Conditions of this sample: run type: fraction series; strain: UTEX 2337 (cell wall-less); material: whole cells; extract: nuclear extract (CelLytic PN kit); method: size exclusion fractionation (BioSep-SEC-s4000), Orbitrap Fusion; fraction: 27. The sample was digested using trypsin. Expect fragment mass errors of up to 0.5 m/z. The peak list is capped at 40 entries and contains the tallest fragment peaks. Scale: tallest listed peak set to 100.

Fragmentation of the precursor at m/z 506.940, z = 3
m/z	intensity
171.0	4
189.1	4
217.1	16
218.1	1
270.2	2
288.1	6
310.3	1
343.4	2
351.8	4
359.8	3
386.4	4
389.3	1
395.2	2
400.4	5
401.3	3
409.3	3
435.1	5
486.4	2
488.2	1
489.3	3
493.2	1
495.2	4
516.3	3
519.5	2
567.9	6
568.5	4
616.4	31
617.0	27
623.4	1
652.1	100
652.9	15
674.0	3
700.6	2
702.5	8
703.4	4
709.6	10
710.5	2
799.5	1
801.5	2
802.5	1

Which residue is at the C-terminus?
It is arginine (R).

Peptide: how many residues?
13 residues long.

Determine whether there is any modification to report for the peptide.
Modifications to report: none.

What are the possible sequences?
  TDAPPHVVWDILR	high, 99%

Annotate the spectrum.
a2 at 189.1, b2 at 217.1, y5++ at 351.8, b7++ at 359.8, b8-H2O++ at 400.4, b8++ at 409.3, y4 at 516.3, y9++ at 567.9, y10++ or b11++ at 616.4, y11++ at 652.1, y5 at 702.5, y5 13C at 703.4, y12++ at 709.6, y6 at 801.5, y6 13C at 802.5

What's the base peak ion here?
The ion y11++ gives the peak at m/z 652.1; it corresponds to the last 11 residues (APPHVVWDILR), charge 2+.

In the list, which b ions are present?
b2, b7 and b8.